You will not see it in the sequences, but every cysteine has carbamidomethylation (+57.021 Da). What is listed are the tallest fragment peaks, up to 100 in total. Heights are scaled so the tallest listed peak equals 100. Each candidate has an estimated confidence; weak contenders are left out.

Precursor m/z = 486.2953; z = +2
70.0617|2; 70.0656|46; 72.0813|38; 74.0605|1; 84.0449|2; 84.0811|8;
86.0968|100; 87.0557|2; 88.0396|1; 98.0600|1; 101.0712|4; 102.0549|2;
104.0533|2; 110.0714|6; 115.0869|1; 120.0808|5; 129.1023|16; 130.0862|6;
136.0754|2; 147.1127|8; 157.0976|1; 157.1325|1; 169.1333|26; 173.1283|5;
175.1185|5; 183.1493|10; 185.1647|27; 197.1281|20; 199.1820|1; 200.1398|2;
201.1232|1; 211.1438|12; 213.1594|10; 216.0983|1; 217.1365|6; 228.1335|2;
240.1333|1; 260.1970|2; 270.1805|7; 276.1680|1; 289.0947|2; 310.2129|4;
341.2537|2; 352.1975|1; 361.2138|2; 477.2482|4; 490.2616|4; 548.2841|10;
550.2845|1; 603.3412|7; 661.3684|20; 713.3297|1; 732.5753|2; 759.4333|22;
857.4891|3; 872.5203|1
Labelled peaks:
ion	m/z
y1 +R	175.1185
y4 +EVS	490.2616
y5 +L	603.3412
y7 +GV	759.4333
y8 +L	872.5203
b2 +VL	213.1594
b3 +G	270.1805
a2	185.1647
internal-GV-CO	129.1023
internal-GV	157.0976
imm(V)	72.0813
imm(E-H2O)	84.0449
imm(L/I)	86.0968
imm(E)	102.0549
Top candidate: VLGVLEVSR - 90%
Mods: none
Formula: C43H78N12O13
Theoretical neutral mass: 970.5811 Da
Error: -5.2 ppm
Cleavages seen: 6 of 8
From protein: Integrin-linked kinase-associated serine/threonine phosphatase 2C (ILKAP, Q9H0C8)

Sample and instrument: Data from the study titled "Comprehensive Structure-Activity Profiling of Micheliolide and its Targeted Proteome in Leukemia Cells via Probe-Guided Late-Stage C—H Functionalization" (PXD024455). The sample was taken from Homo sapiens. Experimental condition: strain: M9-ENL1; material: cell lysate; extract: neutravidin pull-down with biotinylated micheliolide probe. Protein cleavage by trypsin. The measurements used Q Exactive Plus as the mass spectrometer and HCD for fragmentation.